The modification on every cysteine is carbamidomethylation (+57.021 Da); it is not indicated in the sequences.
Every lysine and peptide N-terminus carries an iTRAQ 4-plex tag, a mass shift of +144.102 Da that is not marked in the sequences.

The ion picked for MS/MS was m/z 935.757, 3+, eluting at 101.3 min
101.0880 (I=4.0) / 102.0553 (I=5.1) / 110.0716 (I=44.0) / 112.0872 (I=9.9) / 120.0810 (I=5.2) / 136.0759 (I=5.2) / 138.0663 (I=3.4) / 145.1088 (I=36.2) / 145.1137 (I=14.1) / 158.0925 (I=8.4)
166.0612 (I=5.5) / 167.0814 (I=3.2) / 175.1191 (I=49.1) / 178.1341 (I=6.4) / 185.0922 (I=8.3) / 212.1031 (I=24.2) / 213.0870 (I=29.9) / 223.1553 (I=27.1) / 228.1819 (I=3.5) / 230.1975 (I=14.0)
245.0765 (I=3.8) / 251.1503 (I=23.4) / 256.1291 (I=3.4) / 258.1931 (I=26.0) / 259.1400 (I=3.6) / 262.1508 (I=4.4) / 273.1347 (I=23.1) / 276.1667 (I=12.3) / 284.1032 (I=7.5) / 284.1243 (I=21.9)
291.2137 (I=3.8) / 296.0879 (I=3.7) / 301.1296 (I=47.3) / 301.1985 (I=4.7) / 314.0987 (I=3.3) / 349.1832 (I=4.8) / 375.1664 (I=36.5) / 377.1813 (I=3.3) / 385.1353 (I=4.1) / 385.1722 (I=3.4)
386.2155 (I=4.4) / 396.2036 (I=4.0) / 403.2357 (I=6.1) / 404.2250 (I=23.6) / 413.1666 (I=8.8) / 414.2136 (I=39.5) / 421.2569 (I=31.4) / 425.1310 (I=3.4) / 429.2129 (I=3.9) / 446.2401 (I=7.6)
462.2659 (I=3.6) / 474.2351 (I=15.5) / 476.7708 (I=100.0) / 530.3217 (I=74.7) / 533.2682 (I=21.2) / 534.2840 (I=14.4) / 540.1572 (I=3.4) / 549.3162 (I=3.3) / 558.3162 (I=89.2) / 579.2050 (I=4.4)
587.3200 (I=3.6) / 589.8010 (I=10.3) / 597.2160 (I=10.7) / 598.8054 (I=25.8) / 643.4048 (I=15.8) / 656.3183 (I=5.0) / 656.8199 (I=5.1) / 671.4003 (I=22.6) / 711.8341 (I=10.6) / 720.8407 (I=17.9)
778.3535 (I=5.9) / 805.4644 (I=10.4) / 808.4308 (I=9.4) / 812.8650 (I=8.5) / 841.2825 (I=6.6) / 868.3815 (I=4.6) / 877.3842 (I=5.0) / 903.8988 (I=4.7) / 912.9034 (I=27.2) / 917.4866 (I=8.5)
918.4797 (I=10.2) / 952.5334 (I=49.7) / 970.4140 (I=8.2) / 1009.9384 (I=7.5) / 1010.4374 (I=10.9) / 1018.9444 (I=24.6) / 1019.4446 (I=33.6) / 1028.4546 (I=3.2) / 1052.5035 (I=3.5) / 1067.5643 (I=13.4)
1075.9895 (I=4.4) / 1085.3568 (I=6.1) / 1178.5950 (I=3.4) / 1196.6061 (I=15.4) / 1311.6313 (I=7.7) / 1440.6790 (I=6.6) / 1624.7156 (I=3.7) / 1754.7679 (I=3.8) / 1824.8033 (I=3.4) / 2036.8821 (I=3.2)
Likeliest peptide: IYHLPDAES[Phospho]DEDEDFKEQTR
Posterior probability: 99%
PTMs: phosphorylation on S9 | Explained intensity: 80% | Bonds covered: 15 of 19 | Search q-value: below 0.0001 | Protein: Septin-2 (Septin2, P42208) | Taxon: Mus musculus
Fragment assignments: 102.0553 is imm(E), 110.0716 is imm(H), 112.0872 is imm(R-NH3), 120.0810 is imm(F), 136.0759 is imm(Y), 145.1088 is whole tag, 158.0925 is y1-NH3, 175.1191 is y1, 185.0922 is int PD-CO, 213.0870 is int PD, 223.1553 is int HL-CO, 230.1975 is a1, 245.0765 is int DE, 251.1503 is int HL, 258.1931 is b1, 259.1400 is y2-NH3, 273.1347 is int YH-CO, 276.1667 is y2, 284.1243 is int PDA, 301.1296 is int YH, 386.2155 is y3-H2O, 403.2357 is y5^2+, 404.2250 is y3, 413.1666 is int PDAE, 414.2136 is int YHL, 421.2569 is b2, 476.7708 is y6^2+, 530.3217 is a3, 533.2682 is y4, 534.2840 is y7^2+, 549.3162 is int FKE, 558.3162 is b3, 589.8010 is y8-H2O^2+, 598.8054 is y8^2+, 643.4048 is a4, 656.3183 is y9^2+, 656.8199 is y9^2+ isotope, 671.4003 is b4, 711.8341 is y10-H2O^2+, 720.8407 is y10^2+, 778.3535 is y11^2+, 805.4644 is y5, 812.8650 is y12-H3PO4^2+, 877.3842 is y13-H3PO4^2+, 912.9034 is y14-H3PO4^2+, 952.5334 is y6, 970.4140 is y15-H3PO4^2+, 1018.9444 is y16-H3PO4^2+, 1019.4446 is y16-H3PO4^2+ isotope, 1067.5643 is y7, 1178.5950 is y8-H2O, 1196.6061 is y8, 1311.6313 is y9, 1440.6790 is y10, 1624.7156 is y12-H3PO4, 1824.8033 is y14-H3PO4, 2036.8821 is y16-H3PO4

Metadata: The sample was taken from Mus musculus. The sample: material: primary astrocytes; extract: singly phosphorylated peptides; fraction: 2. The digesting enzyme was trypsin. MS instrument: Q Exactive.